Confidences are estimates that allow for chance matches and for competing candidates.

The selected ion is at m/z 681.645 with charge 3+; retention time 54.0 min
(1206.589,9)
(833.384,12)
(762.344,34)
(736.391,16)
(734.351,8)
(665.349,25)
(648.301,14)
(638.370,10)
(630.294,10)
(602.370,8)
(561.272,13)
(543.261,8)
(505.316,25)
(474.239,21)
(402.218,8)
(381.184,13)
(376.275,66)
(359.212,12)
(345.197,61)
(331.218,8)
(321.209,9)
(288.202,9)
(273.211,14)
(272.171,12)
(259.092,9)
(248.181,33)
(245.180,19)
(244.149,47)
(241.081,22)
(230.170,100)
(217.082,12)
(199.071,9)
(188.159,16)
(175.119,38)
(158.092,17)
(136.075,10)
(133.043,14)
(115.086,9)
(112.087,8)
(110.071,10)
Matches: {"[TMT6plex]-N[Deamidated]ESSNASEEEAC[Carbamidomethyl]EK[TMT6plex]": "confident"}
Modified residues: a TMT 6/10/11-plex tag on the N-terminus, deamidation on N1, carbamidomethylation on C12 and a TMT 6/10/11-plex tag on K14
Explained intensity: 54%
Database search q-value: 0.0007
Taxon: Homo sapiens
Precursor neutral mass: 2041.913 Da
Order not shown by the fragments: S7-E10
Fragment assignments: immonium C(cam) 133.043, whole tag 230.170, b1 345.197, y1 376.275, b2 474.239, y2 505.316, b3-H2O 543.261, b3 561.272, b4-H2O 630.294, b4 648.301, y3 665.349, a5 734.351, y4 736.391, b5 762.344, b6 833.384

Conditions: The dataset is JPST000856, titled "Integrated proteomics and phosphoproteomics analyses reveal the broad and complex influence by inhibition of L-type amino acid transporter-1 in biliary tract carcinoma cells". Sampled organism(s): Homo sapiens. Conditions of this sample: strain: KKU-213; material: biliary tract cancer cells; extract: whole proteome. Protease for the digest: trypsin. Instrument of acquisition: Q Exactive.